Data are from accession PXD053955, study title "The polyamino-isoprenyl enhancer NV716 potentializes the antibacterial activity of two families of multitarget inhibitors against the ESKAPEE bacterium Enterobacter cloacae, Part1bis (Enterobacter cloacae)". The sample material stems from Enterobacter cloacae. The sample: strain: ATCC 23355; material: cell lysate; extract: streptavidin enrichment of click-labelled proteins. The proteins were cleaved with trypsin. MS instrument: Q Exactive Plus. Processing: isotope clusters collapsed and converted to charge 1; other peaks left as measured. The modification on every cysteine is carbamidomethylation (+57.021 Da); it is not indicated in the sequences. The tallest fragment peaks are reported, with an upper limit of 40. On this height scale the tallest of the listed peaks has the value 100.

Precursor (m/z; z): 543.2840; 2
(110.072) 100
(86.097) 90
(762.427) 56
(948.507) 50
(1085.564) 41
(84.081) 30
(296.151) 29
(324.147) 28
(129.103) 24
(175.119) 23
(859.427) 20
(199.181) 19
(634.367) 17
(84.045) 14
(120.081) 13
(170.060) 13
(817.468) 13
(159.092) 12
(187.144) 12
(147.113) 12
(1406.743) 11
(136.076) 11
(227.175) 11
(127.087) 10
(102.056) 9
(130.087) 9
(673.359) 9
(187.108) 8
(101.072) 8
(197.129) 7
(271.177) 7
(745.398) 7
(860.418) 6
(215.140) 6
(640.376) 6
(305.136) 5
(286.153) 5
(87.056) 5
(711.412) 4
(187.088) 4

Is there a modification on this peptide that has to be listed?
None to report.

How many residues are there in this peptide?
Number of residues: 8.

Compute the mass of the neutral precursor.
Result 1084.553 Da; calc: (m/z − 1.00728) × 2.

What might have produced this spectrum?
* HWQAFLQR [0.99]

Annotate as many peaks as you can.
imm. Q-NH3 at 84.045 | imm. L/I at 86.097 | imm. Q at 101.072 | imm. H at 110.072 | imm. F at 120.081 | imm. W at 159.092 | y1 at 175.119 | y2-NH3 at 286.153 | a2 at 296.151 | b2 at 324.147 | y5 at 634.367 | y6-NH3 at 745.398 | y6 at 762.427 | y7 at 948.507 | p at 1085.564

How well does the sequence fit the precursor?
We calculate m/z 543.2856, so the error is -2.9 ppm.

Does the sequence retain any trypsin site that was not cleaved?
No site was missed.